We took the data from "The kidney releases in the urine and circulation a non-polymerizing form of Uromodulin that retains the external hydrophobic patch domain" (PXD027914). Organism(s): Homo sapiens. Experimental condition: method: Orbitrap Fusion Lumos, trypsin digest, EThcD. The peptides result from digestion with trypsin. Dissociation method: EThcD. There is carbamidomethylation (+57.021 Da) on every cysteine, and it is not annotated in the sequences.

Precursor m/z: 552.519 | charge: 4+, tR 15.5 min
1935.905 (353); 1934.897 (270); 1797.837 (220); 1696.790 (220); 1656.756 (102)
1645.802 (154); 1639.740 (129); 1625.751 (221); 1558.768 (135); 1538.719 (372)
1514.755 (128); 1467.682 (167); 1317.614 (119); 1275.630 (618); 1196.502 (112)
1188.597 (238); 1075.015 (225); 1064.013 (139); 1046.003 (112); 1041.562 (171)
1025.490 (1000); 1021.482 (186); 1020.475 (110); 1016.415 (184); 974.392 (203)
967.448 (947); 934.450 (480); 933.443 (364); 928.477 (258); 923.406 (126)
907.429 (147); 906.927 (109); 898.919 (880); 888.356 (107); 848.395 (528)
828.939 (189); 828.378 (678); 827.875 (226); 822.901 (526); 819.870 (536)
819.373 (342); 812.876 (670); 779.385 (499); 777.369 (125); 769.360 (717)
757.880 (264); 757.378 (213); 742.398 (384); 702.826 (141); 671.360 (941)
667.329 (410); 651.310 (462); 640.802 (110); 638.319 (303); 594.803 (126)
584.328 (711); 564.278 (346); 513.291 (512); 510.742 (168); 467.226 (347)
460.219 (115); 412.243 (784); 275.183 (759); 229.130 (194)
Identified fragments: 1025.490 = c19 2+, 967.448 = z18 2+, 671.360 = c6, 898.919 = z17 2+, 412.243 = c3, 275.183 = c2, 769.360 = z14 2+, 584.328 = c5, 812.876 = z15 2+, 1275.630 = c11, 848.395 = z16 2+, 822.901 = c15 2+, 513.291 = c4, 779.385 = c14 2+, 934.450 = z9+H, 651.310 = z6, 667.329 = y6, 742.398 = c7, 1538.719 = z14+H, 933.443 = z9, 1935.905 = z18+H 13C, 467.226 = z9 2+, 564.278 = z5, 638.319 = c11 2+, 1934.897 = z18+H, 928.477 = c8, 1188.597 = c10, 1625.751 = z15+H, 1797.837 = z17+H, 1696.790 = z16+H, 1021.482 = z10+H, 1041.562 = c9, 510.742 = z10 2+, 1467.682 = z13+H, 907.429 = y17 2+ 13C, 594.803 = c10 2+, 777.369 = y14 2+, 640.802 = z12 2+, 1020.475 = z10, 906.927 = y17 2+
Potential peptides:
1. TRHTASAWLM(+15.99)SAPNSGPHNR - 99%
Chemical formula: C92H143N33O29S
Monoisotopic mass: 2206.0450 Da
Intensity explained: 77%
Bonds covered: 13 of 19
From protein: N-acetylmuramoyl-L-alanine amidase (PGLYRP2, Q96PD5)
Protein positions: 46-65
Species: Homo sapiens
Observed mass: 2206.047 Da
Order not fixed by the main ion series: T1-R2, A12-N14, G16-N19